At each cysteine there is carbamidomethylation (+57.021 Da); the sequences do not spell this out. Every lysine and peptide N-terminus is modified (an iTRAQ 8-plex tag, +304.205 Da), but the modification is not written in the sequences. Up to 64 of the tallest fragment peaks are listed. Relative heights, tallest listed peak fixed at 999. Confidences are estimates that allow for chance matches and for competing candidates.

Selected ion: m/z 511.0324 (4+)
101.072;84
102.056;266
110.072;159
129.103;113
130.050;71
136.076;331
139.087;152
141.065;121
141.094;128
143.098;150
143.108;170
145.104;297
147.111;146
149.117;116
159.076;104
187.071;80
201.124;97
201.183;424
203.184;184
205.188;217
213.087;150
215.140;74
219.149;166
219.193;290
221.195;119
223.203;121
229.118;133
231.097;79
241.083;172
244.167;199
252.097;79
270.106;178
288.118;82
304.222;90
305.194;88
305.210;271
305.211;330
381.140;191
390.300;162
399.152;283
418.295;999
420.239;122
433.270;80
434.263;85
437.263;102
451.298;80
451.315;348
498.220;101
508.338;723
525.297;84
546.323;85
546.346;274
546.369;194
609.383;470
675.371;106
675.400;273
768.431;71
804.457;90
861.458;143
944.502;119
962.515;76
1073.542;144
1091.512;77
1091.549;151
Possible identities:
1. IQEEGTEVELTGK 0.99
Modifications: only the fixed ones
Molecular formula: C74[13C]14H149N21[15N]2O31
Calculated monoisotopic mass: 2040.1200 Da
Precursor mass error: -9.6 ppm
Intensity explained: 41%
Measured neutral mass: 2040.100 Da
Order not shown by the fragments: E4-G5, V8-L10
Fragment annotation:
102.056	imm E
270.106	int. EGT-H2O
288.118	int. EGT
305.194	y3++
305.211	intact tag
390.300	a1
418.295	b1
451.315	y1
508.338	y2
546.346	b2
609.383	y3
675.400	b3
861.458	b5
944.502	b6-H2O
962.515	b6
1073.542	b7-H2O
1091.549	b7

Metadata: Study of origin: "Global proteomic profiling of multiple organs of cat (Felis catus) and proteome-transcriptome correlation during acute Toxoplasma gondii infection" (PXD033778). Species of origin: Felis catus. Experimental condition: time: 7 days post-infection. Digestion: trypsin. Spectra were acquired on TripleTOF 5600.